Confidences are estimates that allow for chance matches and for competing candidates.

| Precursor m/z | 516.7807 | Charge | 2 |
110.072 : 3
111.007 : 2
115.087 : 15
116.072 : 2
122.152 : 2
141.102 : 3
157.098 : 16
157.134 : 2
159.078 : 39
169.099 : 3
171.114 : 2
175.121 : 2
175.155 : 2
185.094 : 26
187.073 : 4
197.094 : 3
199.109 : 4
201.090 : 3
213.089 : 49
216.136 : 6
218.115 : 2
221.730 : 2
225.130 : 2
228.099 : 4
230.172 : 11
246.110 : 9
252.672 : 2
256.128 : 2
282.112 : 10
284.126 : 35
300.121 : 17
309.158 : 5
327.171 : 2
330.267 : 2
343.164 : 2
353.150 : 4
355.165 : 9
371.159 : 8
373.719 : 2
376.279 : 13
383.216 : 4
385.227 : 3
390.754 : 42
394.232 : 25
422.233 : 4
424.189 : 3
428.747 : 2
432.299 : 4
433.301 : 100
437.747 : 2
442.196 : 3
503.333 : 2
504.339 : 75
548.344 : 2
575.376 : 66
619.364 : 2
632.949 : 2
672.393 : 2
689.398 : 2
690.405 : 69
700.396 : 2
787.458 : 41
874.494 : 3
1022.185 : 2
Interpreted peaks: {"376.28": "y1 +K[+229.1629]", "433.30": "y2 +G", "504.34": "y3 +A", "575.38": "y4 +A", "690.41": "y5 +D", "787.46": "y6 +P", "394.23": "y6^2+", "874.49": "y7 +S", "437.75": "y7^2+", "159.08": "b2 +SA", "246.11": "b3 +S", "343.16": "b4 +P", "672.39": "y5-H2O", "385.23": "y6-H2O^2+", "428.75": "y7-H2O^2+", "228.10": "b3-H2O", "218.12": "a3", "157.10": "internal SP-CO", "185.09": "internal SP", "187.07": "internal DA", "213.09": "internal PD", "282.11": "internal SPD-H2O", "284.13": "internal PDA", "300.12": "internal SPD", "355.17": "internal PDAA", "371.16": "internal ASPD", "230.17": "intact tag"}
Plausible peptides:
1) SASPDAAGK[+229.1629] | 0.99
Modified residues: a TMT 6/10/11-plex tag on K9 | Formula: C40[13C]4H74N11[15N]O16 | Theoretical neutral mass: 1031.5450 Da | Cleavages seen: 7 of 8 | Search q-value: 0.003 | Protein match: Ankyrin-3 (Ank3, G5E8K5) | Measured neutral mass: 1031.547 Da | Stretches of unproven order: S1-A2

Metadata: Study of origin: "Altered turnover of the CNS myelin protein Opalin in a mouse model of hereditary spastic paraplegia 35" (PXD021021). The biological source of the sample is Mus musculus. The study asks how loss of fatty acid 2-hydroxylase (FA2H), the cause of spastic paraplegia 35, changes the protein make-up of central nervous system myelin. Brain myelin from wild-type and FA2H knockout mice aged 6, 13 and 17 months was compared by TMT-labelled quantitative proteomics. Myelin purified from brain by sucrose gradient; acetone precipitation, DTT reduction, acrylamide alkylation, trypsin digestion, TMTsixplex labelling, OFFGEL fractionation (12 fractions), StageTip desalting; Easy-nLC C18 60 min gradient, Orbitrap Velos HCD top10. Peptides were generated by digestion with trypsin. The measurements were made on LTQ Orbitrap Velos. These are deconvoluted peaks, so an ion of higher charge, the precursor included, can appear at its 1+ m/z.